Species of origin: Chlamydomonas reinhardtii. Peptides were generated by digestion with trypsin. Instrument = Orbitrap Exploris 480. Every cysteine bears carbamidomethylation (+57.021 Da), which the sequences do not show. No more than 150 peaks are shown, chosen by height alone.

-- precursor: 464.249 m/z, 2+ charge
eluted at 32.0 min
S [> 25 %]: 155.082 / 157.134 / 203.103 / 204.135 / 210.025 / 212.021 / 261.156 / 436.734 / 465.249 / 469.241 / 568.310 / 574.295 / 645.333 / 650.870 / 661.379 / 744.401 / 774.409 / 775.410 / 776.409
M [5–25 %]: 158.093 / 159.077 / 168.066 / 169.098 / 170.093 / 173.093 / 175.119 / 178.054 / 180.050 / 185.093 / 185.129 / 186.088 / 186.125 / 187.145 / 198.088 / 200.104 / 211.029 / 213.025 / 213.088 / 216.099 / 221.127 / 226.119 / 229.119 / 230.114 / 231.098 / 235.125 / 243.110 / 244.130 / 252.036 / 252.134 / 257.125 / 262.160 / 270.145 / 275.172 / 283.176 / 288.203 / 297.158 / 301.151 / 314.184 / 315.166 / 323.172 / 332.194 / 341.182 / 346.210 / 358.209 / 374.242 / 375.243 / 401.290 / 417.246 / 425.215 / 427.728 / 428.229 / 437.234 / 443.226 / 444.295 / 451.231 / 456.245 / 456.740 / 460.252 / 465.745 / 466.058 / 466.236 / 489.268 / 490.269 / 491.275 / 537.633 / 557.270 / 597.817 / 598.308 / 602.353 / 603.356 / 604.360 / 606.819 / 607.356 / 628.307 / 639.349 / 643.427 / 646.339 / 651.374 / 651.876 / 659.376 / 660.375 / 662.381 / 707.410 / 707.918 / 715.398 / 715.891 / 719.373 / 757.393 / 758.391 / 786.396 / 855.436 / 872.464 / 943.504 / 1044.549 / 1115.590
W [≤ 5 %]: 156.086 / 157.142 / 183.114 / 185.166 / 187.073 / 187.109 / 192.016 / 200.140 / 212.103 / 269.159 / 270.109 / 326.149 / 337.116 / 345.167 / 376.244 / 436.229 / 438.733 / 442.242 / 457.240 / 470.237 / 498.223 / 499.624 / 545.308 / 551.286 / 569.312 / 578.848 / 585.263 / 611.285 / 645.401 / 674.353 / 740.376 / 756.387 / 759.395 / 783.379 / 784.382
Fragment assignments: 261.156 = y2 | 374.242 = y3 | 489.268 = y4 | 602.353 = y5 | 659.376 = y6 | 155.082 = b2 | 326.149 = b4 | 244.130 = y2-NH3 | 756.387 = y7-NH3 | 156.086 = b2 isotope | 262.160 = y2 isotope
Rank 1: GPNGLDLNK
Probability correct: 0.90
PTMs: none
Matched intensity: 7%
Taxon: Chlamydomonas reinhardtii